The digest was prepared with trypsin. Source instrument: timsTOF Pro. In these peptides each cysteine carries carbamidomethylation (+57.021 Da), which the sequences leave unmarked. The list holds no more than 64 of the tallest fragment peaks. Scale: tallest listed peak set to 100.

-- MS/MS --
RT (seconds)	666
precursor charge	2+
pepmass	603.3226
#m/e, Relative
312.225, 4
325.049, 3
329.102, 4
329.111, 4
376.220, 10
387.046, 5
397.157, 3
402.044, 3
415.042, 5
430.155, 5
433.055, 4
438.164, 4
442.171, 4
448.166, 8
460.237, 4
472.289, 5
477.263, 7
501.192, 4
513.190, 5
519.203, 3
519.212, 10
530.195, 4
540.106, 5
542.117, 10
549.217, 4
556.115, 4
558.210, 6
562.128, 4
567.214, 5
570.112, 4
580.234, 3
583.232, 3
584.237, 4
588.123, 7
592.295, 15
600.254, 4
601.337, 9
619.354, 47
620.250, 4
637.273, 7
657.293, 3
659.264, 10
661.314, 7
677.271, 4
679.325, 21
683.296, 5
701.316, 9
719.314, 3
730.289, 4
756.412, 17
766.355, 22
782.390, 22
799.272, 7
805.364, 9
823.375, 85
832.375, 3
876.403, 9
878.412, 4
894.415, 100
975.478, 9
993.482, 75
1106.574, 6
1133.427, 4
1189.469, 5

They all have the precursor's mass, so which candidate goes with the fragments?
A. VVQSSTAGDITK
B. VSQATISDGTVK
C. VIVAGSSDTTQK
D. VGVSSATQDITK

C fits best. Number of matched b and y ions: 1 for A, 1 for B, 10 for C and 1 for D.

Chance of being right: 99%
Peaks accounted for:
  376.220 y3
  477.263 y4
  592.295 y5
  679.325 y6
  766.355 y7
  823.375 y8
  894.415 y9
  993.482 y10
  1106.574 y11
  312.225 b3
  460.237 y4-NH3
  661.314 y6-H2O
  805.364 y8-H2O
  876.403 y9-H2O
  975.478 y10-H2O